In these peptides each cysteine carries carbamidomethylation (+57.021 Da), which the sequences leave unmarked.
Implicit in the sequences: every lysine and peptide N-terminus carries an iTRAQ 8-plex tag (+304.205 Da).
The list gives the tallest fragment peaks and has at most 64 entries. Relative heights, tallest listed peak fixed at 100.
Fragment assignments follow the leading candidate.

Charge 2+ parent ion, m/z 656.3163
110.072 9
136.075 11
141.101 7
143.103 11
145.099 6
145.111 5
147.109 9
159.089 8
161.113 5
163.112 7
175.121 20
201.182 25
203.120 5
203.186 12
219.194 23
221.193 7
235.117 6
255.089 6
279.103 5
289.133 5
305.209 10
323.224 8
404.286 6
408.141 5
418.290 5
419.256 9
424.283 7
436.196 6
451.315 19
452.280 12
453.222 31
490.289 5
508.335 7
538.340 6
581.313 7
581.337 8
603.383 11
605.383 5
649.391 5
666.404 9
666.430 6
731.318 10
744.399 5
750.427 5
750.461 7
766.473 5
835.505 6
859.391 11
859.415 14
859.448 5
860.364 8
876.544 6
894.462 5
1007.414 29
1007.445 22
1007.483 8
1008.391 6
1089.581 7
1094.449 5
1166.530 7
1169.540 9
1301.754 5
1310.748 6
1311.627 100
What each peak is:
* 175.121 = y1 +R
* 453.222 = y3 +FM
* 731.318 = y5 +YD
* 860.364 = y6 +E
* 452.280 = b1 +F
* 581.313 = b2 +E
* 744.399 = b3 +Y
* 859.415 = b4 +D
* 289.133 = y2-NH3
* 436.196 = y3-NH3
* 424.283 = a1
* 1311.627 = precursor
* 408.141 = int. EYD
* 136.075 = Imm-Y
Call: FEYDFMR, highly likely
Molecular formula: C54[13C]7H86N13[15N]O16S
Theoretical neutral mass: 1310.6272 Da
Precursor mass error: -7.0 ppm
Explained intensity: 36%
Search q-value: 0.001
Precursor neutral mass: 1310.618 Da

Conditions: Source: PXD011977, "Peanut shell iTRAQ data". Biological source: Arachis hypogaea. Sample details: run type: fraction series; material: shell; extract: high-pH reversed-phase peptide fraction; itraq channels: mixed treatment conditions. Cleaved with trypsin. Spectra from TripleTOF 5600.